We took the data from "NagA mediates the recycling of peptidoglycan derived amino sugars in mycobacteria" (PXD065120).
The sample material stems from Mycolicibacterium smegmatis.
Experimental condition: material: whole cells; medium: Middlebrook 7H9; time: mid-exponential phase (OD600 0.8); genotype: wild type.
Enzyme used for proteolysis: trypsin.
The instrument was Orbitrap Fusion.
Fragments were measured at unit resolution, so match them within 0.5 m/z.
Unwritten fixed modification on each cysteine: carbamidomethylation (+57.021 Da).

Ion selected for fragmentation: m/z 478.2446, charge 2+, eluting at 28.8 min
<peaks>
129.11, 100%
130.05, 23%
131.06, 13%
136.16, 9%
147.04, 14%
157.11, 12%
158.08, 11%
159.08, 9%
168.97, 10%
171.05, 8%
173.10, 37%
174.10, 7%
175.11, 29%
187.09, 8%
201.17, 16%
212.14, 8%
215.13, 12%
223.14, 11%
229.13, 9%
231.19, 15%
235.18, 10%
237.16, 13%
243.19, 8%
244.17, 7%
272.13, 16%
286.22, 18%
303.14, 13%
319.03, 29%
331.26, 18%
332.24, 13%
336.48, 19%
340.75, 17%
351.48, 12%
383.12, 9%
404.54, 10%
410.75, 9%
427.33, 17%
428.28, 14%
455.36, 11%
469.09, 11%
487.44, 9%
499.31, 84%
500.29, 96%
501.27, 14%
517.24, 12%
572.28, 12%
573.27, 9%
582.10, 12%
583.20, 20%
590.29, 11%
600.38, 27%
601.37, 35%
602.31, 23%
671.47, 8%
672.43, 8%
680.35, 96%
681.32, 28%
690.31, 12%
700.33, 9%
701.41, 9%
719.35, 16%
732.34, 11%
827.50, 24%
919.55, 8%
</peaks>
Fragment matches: [(175.11, "y1"), (583.20, "y4"), (680.35, "y5"), (340.75, "y5++"), (827.50, "y6"), (487.44, "b4"), (157.11, "y1-H2O"), (136.16, "Imm-Y"), (681.32, "y5 iso1")]
Peptide: KFPNYMR
Reliability: 0.99
Mods: none
Precursor neutral mass: 954.475 Da
Order not shown by the fragments: Y5-M6